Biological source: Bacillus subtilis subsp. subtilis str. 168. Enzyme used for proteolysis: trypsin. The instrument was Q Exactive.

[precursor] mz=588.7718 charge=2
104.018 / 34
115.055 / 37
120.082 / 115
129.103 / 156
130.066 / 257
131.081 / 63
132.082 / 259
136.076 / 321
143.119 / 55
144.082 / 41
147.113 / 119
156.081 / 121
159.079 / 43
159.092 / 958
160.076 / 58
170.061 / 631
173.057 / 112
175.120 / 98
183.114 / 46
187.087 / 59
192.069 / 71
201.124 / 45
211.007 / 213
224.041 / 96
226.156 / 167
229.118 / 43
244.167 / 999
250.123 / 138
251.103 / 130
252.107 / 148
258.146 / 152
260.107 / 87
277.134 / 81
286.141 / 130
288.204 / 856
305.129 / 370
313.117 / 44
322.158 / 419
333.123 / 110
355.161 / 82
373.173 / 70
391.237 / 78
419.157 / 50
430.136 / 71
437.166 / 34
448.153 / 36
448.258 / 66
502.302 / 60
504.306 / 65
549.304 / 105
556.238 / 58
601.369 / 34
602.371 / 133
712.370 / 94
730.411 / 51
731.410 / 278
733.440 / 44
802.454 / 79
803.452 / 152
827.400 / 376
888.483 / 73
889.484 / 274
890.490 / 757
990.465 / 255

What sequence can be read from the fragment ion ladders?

The precursor, m/z 588.7718 with charge state 2+, has neutral mass 1175.529 Da.

y fragments, read from the C-terminus, starting with one water and one proton (19.018):
y1 147.113: +128.095 = K
y2 244.167: +97.054 = P
y3 391.237: +147.070 = F
y4 448.258: +57.021 = G
y5 549.304: +101.046 = T
y6 712.370: +163.066 = Y
y7 827.400: +115.030 = D
y8 990.465: +163.065 = Y
From the end of the y ladder to the whole peptide (MH+): 186.07 = W

WYDYTGFPK, calculated mass 1175.529 Da, is the peptide that was matched.

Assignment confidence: 99%
Interpreted peaks:
F immonium 120.082
y1-H2O 129.103
Y immonium 136.076
y1 147.113
W immonium 159.092
y2-H2O 226.156
y2 244.167
a2 322.158
y3 391.237
int DYTG 437.166
y4 448.258
y5 549.304
y6 712.370
y7 827.400
y8 990.465